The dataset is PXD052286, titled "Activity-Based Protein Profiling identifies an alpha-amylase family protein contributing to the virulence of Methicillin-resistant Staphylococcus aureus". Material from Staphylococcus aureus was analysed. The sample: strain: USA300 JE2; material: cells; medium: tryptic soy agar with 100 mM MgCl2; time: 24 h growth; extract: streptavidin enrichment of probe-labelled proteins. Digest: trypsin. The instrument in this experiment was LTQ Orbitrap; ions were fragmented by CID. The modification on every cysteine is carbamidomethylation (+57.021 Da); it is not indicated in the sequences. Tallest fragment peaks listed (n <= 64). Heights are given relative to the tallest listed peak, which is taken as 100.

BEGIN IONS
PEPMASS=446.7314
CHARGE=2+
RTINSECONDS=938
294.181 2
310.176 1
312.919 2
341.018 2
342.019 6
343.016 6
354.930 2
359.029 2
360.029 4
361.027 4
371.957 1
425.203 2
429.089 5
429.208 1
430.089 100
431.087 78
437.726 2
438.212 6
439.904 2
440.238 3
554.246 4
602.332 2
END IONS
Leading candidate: M(+15.99)NTLIER [60%]; or none of these [40%]
Precursor neutral mass: 891.448 Da
Annotated peaks:
- 437.73: precursor-18^2
- 438.21: precursor-17^2